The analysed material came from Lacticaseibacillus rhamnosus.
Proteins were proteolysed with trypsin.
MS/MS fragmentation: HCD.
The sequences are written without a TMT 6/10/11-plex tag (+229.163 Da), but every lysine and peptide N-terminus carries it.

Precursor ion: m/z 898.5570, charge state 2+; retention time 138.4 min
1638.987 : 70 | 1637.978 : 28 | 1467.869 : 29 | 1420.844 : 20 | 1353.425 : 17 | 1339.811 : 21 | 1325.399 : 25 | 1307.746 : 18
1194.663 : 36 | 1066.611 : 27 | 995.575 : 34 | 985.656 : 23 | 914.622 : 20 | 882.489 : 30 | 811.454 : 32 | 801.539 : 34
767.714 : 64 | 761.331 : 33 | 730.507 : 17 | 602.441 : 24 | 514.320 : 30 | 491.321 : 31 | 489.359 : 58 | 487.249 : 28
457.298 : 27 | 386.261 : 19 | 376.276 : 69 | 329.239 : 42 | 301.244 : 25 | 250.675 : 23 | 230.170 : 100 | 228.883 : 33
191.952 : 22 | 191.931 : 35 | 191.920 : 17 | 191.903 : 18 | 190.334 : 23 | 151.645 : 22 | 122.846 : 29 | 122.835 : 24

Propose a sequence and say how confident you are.
VGAGPEAAIAQIIK (0.99)

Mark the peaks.
230.17: cleaved tag
376.28: y1
489.36: y2
329.24: b1
1194.66: b11
995.58: b9
801.54: y5
811.45: b7
514.32: b4
882.49: b8
1467.87: y13
457.30: b3
1066.61: b10
301.24: a1
602.44: y3
985.66: y7
1339.81: y11
914.62: y6
1420.84: b13
386.26: b2
1307.75: b12
730.51: y4

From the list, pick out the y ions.
y1, y2, y3, y4, y5, y6, y7, y11 and y13.